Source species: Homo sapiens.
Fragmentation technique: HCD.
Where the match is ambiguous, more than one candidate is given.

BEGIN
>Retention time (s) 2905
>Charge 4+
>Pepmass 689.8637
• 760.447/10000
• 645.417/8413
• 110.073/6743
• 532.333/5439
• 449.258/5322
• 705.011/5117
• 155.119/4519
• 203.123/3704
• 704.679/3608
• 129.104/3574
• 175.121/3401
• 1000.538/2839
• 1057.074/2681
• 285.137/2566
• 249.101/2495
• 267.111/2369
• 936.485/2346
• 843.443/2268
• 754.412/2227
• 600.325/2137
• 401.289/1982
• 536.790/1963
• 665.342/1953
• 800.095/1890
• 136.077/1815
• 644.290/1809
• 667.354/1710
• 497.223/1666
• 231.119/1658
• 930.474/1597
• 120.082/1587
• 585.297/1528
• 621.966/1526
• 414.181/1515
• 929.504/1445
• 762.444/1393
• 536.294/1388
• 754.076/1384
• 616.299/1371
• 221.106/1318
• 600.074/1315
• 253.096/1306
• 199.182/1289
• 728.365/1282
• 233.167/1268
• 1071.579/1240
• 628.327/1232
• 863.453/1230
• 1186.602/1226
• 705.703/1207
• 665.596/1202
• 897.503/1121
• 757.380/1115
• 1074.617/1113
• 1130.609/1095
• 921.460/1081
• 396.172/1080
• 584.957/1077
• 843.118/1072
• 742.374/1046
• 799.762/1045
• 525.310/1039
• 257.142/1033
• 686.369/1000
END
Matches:
#1 [+42.0106]-MSLLKNRFLRPGDDSSHDLMLLR (confidence 90%)
Modified residues: acetylation on the N-terminus; Molecular formula: C119H198N36O35S2; Precursor mass error: -0.2 ppm; Bond coverage: 10 of 22; Protein: Prostate-specific antigen (KLK3, P07288); Protein positions: 103-125; Species: Homo sapiens; Neutral mass: 2755.426 Da; Order taken from the database: M1-R7, F8-R10, P11-D13
Peak identities: 110.07 immonium H | 120.08 immonium F | 175.12 y(1) | 253.10 internal HD | 401.29 y(3) | 449.26 y(7)++ | 497.22 internal HDLM | 532.33 y(4) | 536.29 y(9)++ | 585.30 y(10)-NH3++ | 645.42 y(5) | 704.68 b(18)+++ | 705.01 b(18)+++ 13C | 728.37 y(13)++ | 742.37 b(19)+++ | 760.45 y(6) | 843.44 b(14)++ | 897.50 y(7) | 921.46 b(16)-H2O++ | 930.47 b(16)++ | 936.49 y(16)++ | 1071.58 y(9) | 1186.60 y(10)